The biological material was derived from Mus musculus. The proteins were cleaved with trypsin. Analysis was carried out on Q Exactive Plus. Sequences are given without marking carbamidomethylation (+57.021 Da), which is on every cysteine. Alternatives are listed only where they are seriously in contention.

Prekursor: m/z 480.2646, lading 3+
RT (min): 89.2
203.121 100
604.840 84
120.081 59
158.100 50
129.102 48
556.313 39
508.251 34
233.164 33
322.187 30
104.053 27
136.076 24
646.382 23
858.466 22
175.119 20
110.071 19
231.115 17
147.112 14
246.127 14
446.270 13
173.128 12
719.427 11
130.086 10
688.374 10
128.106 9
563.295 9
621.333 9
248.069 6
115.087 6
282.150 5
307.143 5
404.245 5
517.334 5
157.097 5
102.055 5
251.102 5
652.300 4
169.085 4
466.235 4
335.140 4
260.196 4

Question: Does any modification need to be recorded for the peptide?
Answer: No, none.

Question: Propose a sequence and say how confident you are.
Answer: MVPPRPDSLTGLR
P(correct): 0.99

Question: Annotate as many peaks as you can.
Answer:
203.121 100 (a2)
604.840 84 (y11++)
120.081 59 (?)
158.100 50 (?)
129.102 48 (?)
556.313 39 (y10++)
508.251 34 (?)
233.164 33 (?)
322.187 30 (?)
104.053 27 (imm M)
136.076 24 (?)
646.382 23 (y6)
858.466 22 (y8)
175.119 20 (y1)
110.071 19 (?)
231.115 17 (b2)
147.112 14 (?)
246.127 14 (?)
446.270 13 (y4)
173.128 12 (?)
719.427 11 (?)
130.086 10 (?)
688.374 10 (?)
128.106 9 (?)
563.295 9 (PPRPD internal)
621.333 9 (?)
248.069 6 (?)
115.087 6 (?)
282.150 5 (?)
307.143 5 (?)
404.245 5 (?)
517.334 5 (?)
157.097 5 (?)
102.055 5 (?)
251.102 5 (?)
652.300 4 (?)
169.085 4 (?)
466.235 4 (?)
335.140 4 (?)
260.196 4 (?)

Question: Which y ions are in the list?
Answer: y1, y4, y6, y8, y10 and y11.

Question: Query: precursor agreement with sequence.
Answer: Calculation gives m/z 480.2660, hence an error of -2.9 ppm.

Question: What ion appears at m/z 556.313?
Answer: The ion at m/z 556.313 is y10++, corresponding to the last 10 residues (PRPDSLTGLR), charge 2+.

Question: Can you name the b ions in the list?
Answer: b2.